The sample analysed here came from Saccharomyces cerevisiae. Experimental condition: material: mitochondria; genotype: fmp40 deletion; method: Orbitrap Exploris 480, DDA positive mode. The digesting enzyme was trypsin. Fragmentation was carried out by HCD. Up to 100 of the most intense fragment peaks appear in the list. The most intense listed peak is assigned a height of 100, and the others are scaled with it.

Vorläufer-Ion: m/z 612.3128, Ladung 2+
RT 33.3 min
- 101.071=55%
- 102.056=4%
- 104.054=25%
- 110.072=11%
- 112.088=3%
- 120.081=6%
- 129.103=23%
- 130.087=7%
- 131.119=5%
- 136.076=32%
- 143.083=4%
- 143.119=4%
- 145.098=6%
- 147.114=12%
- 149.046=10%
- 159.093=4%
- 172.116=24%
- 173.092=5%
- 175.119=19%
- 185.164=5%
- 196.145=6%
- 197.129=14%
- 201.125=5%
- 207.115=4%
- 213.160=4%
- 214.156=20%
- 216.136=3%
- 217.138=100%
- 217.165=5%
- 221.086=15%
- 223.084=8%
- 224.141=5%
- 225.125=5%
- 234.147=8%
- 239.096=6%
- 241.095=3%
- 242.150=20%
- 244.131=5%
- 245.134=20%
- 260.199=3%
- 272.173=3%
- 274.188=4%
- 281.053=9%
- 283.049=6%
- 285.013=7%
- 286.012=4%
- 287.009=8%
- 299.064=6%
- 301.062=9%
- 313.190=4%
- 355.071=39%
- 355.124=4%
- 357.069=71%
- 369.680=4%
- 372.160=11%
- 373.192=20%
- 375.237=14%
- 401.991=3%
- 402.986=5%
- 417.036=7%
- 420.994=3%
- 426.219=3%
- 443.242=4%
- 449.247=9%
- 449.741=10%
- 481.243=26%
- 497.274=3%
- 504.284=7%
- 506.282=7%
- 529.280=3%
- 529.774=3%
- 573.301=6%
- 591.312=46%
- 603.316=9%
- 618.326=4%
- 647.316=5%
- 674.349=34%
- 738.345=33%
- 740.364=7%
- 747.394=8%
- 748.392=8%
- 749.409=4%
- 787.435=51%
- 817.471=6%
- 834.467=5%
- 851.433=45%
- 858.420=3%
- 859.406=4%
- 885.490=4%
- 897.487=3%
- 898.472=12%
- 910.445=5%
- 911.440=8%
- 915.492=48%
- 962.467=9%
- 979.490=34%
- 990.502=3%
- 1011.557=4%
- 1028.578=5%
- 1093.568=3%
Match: MLQLM[Oxidation]SETVR - 0.99
Modifications: oxidation on M5
Elemental formula: C50H90N14O17S2
Share of listed intensity explained: 49%
Bond coverage: 8 of 9
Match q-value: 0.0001
Protein's organism: Saccharomyces cerevisiae
Stretches of unproven order: M1-L2
Assignments: imm(Q) (101.071), imm(E) (102.056), imm(M) (104.054), imm(R-NH3) (112.088), y1 (175.119), a2 (217.138), b2 (245.134), y2 (274.188), y6²⁺ (369.680), b3 (373.192), y3 (375.237), y7²⁺ (426.219), y8-H2O²⁺ (481.243), y4 (504.284), y5-H2O (573.301), y5 (591.312), y6-CH4SO (674.349), y6 (738.345), y7-CH4SO (787.435), y7 (851.433), y8-CH4SO (915.492), y8-NH3 (962.467), y8 (979.490), y9-CH4SO (1028.578)